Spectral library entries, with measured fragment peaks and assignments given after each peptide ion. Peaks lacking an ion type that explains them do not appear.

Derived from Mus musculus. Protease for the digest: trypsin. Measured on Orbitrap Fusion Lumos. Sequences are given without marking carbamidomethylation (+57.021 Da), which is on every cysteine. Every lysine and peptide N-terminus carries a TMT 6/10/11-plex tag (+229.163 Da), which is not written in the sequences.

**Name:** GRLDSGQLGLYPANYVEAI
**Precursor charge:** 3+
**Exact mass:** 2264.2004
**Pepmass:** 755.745
mz:132.102 ab:0.166 = y1
mz:136.076 ab:1.000 = Y immonium
mz:141.103 ab:0.098 = PA-CO internal
mz:169.098 ab:0.158 = PA internal
mz:203.140 ab:0.083 = y2
mz:229.119 ab:0.070 = LD internal
mz:230.171 ab:0.069 = intact tag
mz:283.141 ab:0.422 = PAN internal
mz:336.206 ab:0.106 = b4++
mz:446.204 ab:0.141 = YPAN internal
mz:472.263 ab:0.112 = b7++
mz:528.805 ab:0.063 = b8++
mz:557.316 ab:0.690 = b9++
mz:613.858 ab:0.784 = b10++
mz:671.406 ab:0.107 = b4
mz:695.390 ab:0.590 = b11++
mz:695.891 ab:0.677 = b11++ 13C
mz:743.917 ab:0.056 = b12++
mz:744.418 ab:0.071 = b12++ 13C
mz:779.435 ab:0.140 = b13++
mz:779.936 ab:0.156 = b13++ 13C
mz:836.456 ab:0.177 = b14++
mz:836.957 ab:0.312 = b14++ 13C
mz:943.518 ab:0.054 = b7
mz:1113.623 ab:0.167 = b9
mz:1198.712 ab:0.127 = a10
mz:1226.708 ab:0.176 = b10
mz:1361.775 ab:0.160 = a11
mz:1389.771 ab:0.151 = b11
Estimated confidence: 0.99

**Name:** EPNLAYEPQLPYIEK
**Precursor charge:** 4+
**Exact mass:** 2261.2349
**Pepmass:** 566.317
mz:136.076 ab:0.869 = Y immonium
mz:198.124 ab:0.131 = PQ-CO internal
mz:226.119 ab:0.771 = PQ internal
mz:230.170 ab:0.753 = intact tag
mz:233.129 ab:0.183 = PY-CO internal
mz:261.123 ab:0.220 = PY internal
mz:339.203 ab:0.200 = PQL internal
mz:359.213 ab:0.314 = b1
mz:376.276 ab:0.824 = y1
mz:487.308 ab:0.106 = y2-H2O
mz:505.319 ab:0.557 = y2
mz:542.315 ab:0.130 = a3
mz:570.309 ab:1.000 = b3
mz:618.403 ab:0.290 = y3
mz:655.398 ab:0.159 = a4
mz:683.392 ab:0.477 = b4
mz:754.430 ab:0.439 = b5
mz:781.465 ab:0.216 = y4
mz:878.518 ab:0.572 = y5
mz:991.600 ab:0.109 = y6
mz:1046.536 ab:0.243 = b7
Estimated confidence: 0.99